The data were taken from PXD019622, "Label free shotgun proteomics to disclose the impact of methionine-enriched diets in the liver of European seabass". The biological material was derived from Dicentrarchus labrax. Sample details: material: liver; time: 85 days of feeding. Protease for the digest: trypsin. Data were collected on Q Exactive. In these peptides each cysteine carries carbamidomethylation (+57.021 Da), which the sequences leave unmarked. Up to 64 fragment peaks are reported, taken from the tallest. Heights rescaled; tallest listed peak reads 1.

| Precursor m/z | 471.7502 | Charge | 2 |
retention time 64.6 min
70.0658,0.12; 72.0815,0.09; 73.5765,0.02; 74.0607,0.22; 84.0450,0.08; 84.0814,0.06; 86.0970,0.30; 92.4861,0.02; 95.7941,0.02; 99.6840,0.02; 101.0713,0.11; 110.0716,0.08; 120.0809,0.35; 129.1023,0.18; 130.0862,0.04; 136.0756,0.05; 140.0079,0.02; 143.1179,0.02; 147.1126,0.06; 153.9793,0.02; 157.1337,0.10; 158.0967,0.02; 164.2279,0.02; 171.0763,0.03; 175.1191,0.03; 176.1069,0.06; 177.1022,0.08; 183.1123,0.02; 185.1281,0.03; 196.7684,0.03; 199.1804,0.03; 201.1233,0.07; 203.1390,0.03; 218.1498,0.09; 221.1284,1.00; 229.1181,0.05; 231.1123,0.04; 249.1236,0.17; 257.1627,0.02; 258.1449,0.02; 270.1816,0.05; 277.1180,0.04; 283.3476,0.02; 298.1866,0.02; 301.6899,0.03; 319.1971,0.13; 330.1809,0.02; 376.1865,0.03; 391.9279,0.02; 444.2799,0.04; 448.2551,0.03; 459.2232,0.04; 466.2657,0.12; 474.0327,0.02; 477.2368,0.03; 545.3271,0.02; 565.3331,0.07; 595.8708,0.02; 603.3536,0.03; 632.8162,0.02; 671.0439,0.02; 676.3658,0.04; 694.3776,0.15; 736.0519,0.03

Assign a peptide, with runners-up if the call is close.
TFEVFTAK (prob. 0.99)

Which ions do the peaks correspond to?
147.1126 [y1], 218.1498 [y2], 319.1971 [y3], 466.2657 [y4], 565.3331 [y5], 694.3776 [y6], 249.1236 [b2], 477.2368 [b4], 129.1023 [y1-H2O], 130.0862 [y1-NH3], 201.1233 [y2-NH3], 448.2551 [y4-H2O], 676.3658 [y6-H2O], 231.1123 [b2-H2O], 459.2232 [b4-H2O], 74.0607 [a1], 221.1284 [a2], 229.1181 [internal-EV], 277.1180 [internal-FE], 376.1865 [internal-FEV], 72.0815 [immonium V], 84.0450 [immonium E-H2O], 84.0814 [immonium K-NH3], 120.0809 [immonium F]

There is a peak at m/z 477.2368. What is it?
The m/z 477.2368 peak is b4, meaning the first 4 residues (TFEV), charge 1+.

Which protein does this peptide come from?
Cystatin domain-containing protein (LOC127369471, A0A8P4KFB3), residues 68 to 75 (other genes whose proteins hold it: 1).

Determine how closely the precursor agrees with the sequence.
Calculated m/z 471.7502 implies an error of 0.0 ppm.

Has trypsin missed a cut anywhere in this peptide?
Missed sites: 0.